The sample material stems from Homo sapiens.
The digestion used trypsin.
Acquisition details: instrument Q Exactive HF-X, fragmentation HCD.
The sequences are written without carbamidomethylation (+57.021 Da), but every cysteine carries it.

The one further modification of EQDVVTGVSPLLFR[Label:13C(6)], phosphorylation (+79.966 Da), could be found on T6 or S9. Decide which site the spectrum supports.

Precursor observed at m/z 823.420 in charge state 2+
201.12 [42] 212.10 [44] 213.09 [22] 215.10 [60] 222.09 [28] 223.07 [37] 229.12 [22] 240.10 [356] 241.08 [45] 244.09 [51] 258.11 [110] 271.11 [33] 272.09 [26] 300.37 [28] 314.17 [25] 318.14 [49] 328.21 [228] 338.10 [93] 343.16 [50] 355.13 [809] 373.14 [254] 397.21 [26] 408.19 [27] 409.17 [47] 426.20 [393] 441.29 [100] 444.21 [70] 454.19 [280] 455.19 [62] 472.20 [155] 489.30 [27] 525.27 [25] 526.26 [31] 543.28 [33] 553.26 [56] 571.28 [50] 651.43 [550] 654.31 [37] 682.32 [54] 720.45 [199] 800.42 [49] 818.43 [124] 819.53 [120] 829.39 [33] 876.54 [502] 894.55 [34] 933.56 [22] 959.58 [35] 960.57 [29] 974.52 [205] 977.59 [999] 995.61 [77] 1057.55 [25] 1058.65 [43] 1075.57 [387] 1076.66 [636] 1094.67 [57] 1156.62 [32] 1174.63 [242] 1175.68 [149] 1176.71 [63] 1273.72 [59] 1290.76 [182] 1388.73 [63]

The residue carrying it is S9: EQDVVTGVS[Phospho]PLLFR[Label:13C(6)]. Putting the modification on S9 matches y6 at 818.43 and y8 at 974.52; putting it on T6 does not.

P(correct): 0.99
Annotated peaks: 328.21 = y2; 441.29 = y3; 651.43 = y5; 818.43 = y6; 974.52 = y8; 1075.57 = y9; 1174.63 = y10; 1388.73 = y12; 258.11 = b2; 373.14 = b3; 472.20 = b4; 571.28 = b5; 720.45 = y6-H3PO4; 800.42 = y6-H2O; 876.54 = y8-H3PO4; 977.59 = y9-H3PO4; 1057.55 = y9-H2O; 489.30 = y9-H3PO4^2+; 1076.66 = y10-H3PO4; 1156.62 = y10-H2O; 1290.76 = y12-H3PO4; 240.10 = b2-H2O; 355.13 = b3-H2O; 454.19 = b4-H2O; 553.26 = b5-H2O; 654.31 = b6-H2O; 444.21 = a4; 543.28 = a5; 201.12 = int VT; 215.10 = int DV; 244.09 = int QD; 314.17 = int DVV; 343.16 = int QDV